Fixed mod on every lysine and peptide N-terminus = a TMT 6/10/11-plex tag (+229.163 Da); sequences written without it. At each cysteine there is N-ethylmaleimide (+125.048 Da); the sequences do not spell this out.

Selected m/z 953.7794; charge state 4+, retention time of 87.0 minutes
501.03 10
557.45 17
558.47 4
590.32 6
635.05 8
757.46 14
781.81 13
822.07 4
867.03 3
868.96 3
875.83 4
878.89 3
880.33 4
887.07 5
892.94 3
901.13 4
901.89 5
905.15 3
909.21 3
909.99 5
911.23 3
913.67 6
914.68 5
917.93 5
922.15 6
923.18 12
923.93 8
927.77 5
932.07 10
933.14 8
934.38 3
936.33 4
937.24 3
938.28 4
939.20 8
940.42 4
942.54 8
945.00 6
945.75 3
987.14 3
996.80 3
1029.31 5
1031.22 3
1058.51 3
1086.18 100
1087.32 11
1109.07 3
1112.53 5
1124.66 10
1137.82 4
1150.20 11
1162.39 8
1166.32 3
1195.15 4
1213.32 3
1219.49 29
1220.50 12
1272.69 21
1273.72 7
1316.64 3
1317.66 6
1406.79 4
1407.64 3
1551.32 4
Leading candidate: VIDPVTGKPCAGTAYLESPLSEPREELK
Estimated confidence: 90%
Also possible: nothing close
PTMs: only the fixed ones | Molecular formula: C162[13C]12H282N37[15N]3O52S | Cleavages seen: 6 of 27 | Protein's organism: Mus musculus | Order not shown by the fragments: P4-K8, P9-E17, S18-E22, P23-K28
Ion assignments:
* 501.03 = y6++
* 557.45 = b3
* 558.47 = b3 iso1
* 635.05 = b8++
* 757.46 = y11++
* 1124.66 = y26+++
* 1150.20 = b17++
* 1162.39 = y27+++
* 1272.69 = y20++
* 1406.79 = b22++

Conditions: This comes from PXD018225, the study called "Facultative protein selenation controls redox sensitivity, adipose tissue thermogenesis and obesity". Sample species: Mus musculus. The sample was digested using trypsin. Mass spectrometer: LTQ Orbitrap Velos. Fragmentation method: CID. Low-resolution MS/MS; allow 0.5 m/z on fragment masses.